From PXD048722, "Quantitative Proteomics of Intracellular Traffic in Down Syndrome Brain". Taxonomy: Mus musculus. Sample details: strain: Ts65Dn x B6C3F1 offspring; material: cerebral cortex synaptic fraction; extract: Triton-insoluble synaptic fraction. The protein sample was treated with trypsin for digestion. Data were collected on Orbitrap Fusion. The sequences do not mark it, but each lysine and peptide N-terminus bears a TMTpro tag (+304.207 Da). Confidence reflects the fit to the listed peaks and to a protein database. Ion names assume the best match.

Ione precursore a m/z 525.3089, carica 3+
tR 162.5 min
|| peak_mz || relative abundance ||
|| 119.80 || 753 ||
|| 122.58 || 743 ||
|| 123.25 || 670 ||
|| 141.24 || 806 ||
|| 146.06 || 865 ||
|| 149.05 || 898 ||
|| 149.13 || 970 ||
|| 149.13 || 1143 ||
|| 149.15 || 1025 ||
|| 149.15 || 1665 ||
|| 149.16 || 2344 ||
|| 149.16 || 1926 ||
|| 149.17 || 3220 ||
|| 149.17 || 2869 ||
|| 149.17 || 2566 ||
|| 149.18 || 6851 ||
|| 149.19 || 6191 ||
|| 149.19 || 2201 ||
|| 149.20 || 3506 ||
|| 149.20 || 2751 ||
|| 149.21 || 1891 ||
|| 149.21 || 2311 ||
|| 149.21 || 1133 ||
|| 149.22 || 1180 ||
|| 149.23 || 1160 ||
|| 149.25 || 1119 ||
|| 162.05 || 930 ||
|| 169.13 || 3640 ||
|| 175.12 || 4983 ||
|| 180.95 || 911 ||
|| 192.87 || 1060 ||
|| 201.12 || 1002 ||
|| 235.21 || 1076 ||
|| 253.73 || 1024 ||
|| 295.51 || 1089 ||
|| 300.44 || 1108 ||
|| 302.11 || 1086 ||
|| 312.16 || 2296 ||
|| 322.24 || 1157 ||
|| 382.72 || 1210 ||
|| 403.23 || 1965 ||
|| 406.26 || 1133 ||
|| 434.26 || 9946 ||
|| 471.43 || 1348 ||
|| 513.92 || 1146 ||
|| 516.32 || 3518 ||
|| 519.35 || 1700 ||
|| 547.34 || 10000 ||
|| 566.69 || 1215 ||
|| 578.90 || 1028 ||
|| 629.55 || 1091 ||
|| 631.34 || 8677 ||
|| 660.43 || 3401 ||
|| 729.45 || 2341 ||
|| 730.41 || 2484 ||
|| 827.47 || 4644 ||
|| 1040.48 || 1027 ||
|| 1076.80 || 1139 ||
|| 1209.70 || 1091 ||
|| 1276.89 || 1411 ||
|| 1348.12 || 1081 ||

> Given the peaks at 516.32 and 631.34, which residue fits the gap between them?
Observed difference: 115.02. Matching residue: aspartate (D). Residue mass: 115.03.

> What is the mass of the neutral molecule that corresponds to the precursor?
Result 1572.905 Da; calc: (m/z − 1.00728) × 3.

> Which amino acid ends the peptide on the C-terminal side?
Arginine [R].

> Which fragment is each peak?
175.12: y1 +R
403.23: y3 +ID
516.32: y4 +I
631.34: y5 +D
730.41: y6 +V
827.47: y7 +P
434.26: b1 +E
547.34: b2 +I
660.43: b3 +L
729.45: b4-18
406.26: a1
519.35: a2
201.12: int LS
312.16: int PVD

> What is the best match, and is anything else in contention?
EILSPVDIIDR
Estimated confidence: 0.99